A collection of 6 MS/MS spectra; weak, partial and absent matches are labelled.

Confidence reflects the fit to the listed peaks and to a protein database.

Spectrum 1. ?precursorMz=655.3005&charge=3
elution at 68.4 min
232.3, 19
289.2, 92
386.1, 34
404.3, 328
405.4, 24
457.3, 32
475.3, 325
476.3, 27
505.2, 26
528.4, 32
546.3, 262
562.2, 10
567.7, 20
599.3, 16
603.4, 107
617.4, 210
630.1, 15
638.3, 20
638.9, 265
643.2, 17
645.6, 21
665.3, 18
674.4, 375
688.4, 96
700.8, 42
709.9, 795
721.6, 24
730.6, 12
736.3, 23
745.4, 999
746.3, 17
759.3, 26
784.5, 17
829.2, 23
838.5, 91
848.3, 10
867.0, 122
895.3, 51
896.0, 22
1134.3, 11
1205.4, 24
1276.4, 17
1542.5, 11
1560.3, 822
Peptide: GGYGGLGGGGDSGAAAAAAAADGGR
Reliability: high
Competing matches: none close
Marked peaks:
mz,ion
289.2,y3
386.1,y4-H2O
404.3,y4
405.4,y4 13C
457.3,y5-H2O
475.3,y5
476.3,y5 13C
505.2,b6
528.4,y6-H2O
546.3,y6
603.4,b16++
617.4,y7
638.9,b17++
674.4,b18++
688.4,y8
700.8,b19-H2O++
709.9,b19++
721.6,y19-H2O++
736.3,b20-H2O++
745.4,b20++
759.3,y9
829.2,b22-H2O++
838.5,b22++
848.3,b11
867.0,b23++
895.3,b24++
1205.4,b16

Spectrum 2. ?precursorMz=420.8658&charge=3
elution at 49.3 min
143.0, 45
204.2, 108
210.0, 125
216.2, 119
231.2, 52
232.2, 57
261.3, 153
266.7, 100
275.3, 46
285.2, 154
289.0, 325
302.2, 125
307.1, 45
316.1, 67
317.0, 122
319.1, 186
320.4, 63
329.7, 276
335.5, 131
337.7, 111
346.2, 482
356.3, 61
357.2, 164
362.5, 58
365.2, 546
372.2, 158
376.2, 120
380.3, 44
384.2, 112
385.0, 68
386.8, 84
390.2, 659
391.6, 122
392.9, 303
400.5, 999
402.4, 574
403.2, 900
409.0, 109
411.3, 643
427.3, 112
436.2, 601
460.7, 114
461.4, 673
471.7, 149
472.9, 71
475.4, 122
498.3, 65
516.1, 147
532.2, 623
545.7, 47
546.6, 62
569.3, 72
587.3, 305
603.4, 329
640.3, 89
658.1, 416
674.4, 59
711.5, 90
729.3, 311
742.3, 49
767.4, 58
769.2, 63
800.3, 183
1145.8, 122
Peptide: GGDSGAAAAAAAADGK
Reliability: high
Competing matches: none close
Marked peaks:
mz,ion
204.2,y2
231.2,y5++
266.7,y6++
285.2,b8-H2O++
302.2,y7++ or y3-NH3
317.0,b4
319.1,y3
329.7,b9++
337.7,y8++
365.2,b10++
372.2,y4-H2O
390.2,y4
400.5,b11++
409.0,y10++
427.3,b12-H2O++ or b6-H2O
436.2,b12++
461.4,y5
471.7,b13++
498.3,b7-H2O
516.1,b7
532.2,y6
569.3,b8-H2O
587.3,b8
603.4,y7
640.3,b9-H2O
658.1,b9
674.4,y8
729.3,b10
800.3,b11

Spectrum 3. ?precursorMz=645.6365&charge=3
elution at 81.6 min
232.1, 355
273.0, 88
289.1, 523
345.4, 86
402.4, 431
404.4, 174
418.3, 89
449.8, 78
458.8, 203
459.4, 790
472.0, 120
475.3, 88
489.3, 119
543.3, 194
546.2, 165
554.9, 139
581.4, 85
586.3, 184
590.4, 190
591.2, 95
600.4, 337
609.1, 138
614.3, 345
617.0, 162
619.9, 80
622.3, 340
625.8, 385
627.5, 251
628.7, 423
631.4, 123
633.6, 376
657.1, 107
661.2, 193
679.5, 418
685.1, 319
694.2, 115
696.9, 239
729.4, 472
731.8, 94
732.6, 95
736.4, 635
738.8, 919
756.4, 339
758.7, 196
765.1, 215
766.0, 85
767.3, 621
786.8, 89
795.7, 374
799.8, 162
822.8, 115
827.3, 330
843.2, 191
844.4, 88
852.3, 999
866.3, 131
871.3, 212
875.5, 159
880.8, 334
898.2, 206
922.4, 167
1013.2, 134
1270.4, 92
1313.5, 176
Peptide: GGASGAAAAAAAADGEGGYGGLGR
Reliability: high
Competing matches: none close
Marked peaks:
mz,ion
232.1,y2
273.0,b4
345.4,y3
402.4,y4
449.8,b13++
459.4,y5
472.0,b7
543.3,b8
554.9,y12++
581.4,y13-H2O++
586.3,a9
590.4,y13++
600.4,b16++
614.3,b9
617.0,y14-H2O++
619.9,b17-H2O++
622.3,y6
625.8,y14++
628.7,b17++
661.2,y15++ or y7-H2O
679.5,y7
685.1,b10
696.9,y16++
732.6,y17++
736.4,y8
738.8,b19++
756.4,b11
767.3,b20++
786.8,b21-H2O++
795.7,b21++
827.3,b12
852.3,b22++
875.5,y21++
880.8,b23++
898.2,b13
922.4,y10
1313.5,b18

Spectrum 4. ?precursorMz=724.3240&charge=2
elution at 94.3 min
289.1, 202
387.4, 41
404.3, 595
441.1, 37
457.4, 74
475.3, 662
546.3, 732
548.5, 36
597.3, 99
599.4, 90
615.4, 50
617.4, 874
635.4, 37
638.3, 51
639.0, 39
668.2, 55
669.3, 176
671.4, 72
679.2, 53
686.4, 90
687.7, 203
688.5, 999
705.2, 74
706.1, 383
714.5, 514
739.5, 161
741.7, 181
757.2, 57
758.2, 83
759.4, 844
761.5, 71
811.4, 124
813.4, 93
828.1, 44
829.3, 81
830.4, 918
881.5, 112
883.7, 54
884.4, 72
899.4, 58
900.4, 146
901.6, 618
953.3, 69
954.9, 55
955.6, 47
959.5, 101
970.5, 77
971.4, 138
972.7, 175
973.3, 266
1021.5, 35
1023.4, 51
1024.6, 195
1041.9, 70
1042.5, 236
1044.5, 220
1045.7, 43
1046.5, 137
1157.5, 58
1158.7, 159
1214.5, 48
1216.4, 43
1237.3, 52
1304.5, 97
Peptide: GEDSSAAAAAAAADGGR
Reliability: high
Competing matches: none close
Marked peaks:
mz,ion
289.1,y3
404.3,y4
457.4,y5-H2O
475.3,y5
546.3,y6
599.4,y7-H2O
617.4,y7
688.5,y8
759.4,y9
813.4,b10-H2O or y10-NH3
830.4,y10
901.6,y11
972.7,y12
973.3,b12
1042.5,y13-NH3
1044.5,b13
1216.4,b15

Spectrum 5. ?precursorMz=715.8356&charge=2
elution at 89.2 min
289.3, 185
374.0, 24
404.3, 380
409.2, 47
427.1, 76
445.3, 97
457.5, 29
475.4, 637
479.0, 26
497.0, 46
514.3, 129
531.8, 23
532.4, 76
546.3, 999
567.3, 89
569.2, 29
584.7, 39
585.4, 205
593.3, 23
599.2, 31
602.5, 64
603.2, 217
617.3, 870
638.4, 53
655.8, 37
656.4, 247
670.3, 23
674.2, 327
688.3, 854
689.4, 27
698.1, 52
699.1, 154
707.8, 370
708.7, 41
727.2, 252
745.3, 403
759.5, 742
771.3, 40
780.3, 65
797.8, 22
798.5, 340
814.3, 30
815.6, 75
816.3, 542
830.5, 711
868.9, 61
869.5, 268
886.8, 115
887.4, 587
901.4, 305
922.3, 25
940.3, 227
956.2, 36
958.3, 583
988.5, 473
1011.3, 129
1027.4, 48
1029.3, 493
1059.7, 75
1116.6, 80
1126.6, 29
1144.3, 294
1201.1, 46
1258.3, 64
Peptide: GGESGAAAAAAAAADGGR
Reliability: low
Competing matches: GGDSAAAAAAAAAADGGR, very low
Marked peaks under the best match:
mz,ion
289.3,y3
404.3,y4
475.4,y5
546.3,y6
585.4,y15-H2O++
617.3,y7
670.3,y8-H2O
688.3,y8
689.4,y8 13C
759.5,y9
814.3,b11
830.5,y10
901.4,y11
1027.4,b14

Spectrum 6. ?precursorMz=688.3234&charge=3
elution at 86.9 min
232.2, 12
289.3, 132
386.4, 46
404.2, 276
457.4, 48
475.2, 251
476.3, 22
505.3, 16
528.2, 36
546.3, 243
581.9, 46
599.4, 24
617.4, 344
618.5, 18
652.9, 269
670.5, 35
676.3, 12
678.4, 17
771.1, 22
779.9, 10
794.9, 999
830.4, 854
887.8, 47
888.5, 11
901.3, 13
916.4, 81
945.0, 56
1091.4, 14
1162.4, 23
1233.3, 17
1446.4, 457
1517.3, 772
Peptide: GGYGGLGRGGDSGAAAAAAAADGGR
Reliability: high
Competing matches: none close
Marked peaks:
mz,ion
232.2,y2
289.3,y3
386.4,y4-H2O
404.2,y4
457.4,y5-H2O
475.2,y5
476.3,y5 13C
505.3,b6
528.2,y6-H2O
546.3,y6 or b13++
581.9,b14++
599.4,y7-H2O
617.4,y7 or b15++
652.9,b16++
670.5,y8-H2O
771.1,y19-H2O++
794.9,b20++
830.4,y10
887.8,b22++
916.4,b23++
945.0,b24++
1091.4,b13
1162.4,b14
1446.4,b18

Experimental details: This sample is of Trichonephila clavipes origin. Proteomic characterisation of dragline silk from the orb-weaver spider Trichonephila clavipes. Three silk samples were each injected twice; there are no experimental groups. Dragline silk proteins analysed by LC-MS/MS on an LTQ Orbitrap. The protease used was trypsin. Acquired on LTQ Orbitrap. Fragments were measured at unit resolution, so match them within 0.5 m/z.